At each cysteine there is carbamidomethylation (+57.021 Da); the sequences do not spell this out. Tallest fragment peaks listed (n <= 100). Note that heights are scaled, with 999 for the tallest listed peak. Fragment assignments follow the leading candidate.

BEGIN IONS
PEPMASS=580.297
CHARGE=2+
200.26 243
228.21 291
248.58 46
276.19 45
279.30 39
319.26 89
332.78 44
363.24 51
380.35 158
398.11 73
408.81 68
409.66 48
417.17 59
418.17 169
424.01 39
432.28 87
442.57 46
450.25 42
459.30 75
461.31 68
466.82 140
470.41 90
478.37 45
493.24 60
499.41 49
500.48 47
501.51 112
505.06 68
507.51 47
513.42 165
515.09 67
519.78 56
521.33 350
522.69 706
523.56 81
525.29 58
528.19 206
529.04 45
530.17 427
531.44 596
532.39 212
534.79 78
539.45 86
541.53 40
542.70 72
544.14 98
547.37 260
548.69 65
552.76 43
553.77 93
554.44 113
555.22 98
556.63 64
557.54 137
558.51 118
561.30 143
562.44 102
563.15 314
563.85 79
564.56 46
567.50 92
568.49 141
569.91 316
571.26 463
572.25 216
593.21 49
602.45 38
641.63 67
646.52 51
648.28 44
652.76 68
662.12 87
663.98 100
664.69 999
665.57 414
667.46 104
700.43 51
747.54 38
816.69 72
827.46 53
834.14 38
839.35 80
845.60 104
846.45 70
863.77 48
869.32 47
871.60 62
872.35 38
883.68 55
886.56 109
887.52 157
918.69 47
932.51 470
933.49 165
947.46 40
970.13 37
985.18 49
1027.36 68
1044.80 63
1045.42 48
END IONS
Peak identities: 470.41 y4; 567.50 y5; 664.69 y6; 845.60 y7; 932.51 y8; 466.82 y8(2+); 228.21 b2; 593.21 b5; 886.56 b8; 747.54 y7-H3PO4; 827.46 y7-H2O; 478.37 b4-H2O; 887.52 b9-H3PO4; 200.26 a2; 531.44 precursor-H3PO4(2+); 571.26 precursor-H2O(2+); 665.57 y6 isotope; 846.45 y7 isotope; 933.49 y8 isotope
Putative peptide: NLST[+79.9663]PPPVVR, probability 85% or NLS[+79.9663]TPPPVVR, probability 15%
Too few site-determining ions to place the modification firmly.
Modifications: phosphorylation on T4 | Chemical formula: C48H83N14O17P | Calculated monoisotopic mass: 1158.5798 Da | Protein: Villin-4 (VLN4, O65570) | Measured neutral mass: 1158.579 Da | Residues whose order the peaks leave open: N1-L2, P7-V8, V9-R10

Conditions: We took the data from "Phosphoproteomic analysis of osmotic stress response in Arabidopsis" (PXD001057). The origin of the sample is Arabidopsis thaliana. Experimental condition: strain: Columbia-0; genotype: wild type; time: 10 d growth, 5 min treatment; medium: modified Murashige and Skoog liquid medium with 1% sucrose; extract: soluble fraction, phosphopeptides enriched by TiO2; fraction: SCX fraction 5. Acquisition was done on LTQ Orbitrap. Fragment tolerance: 0.5 m/z.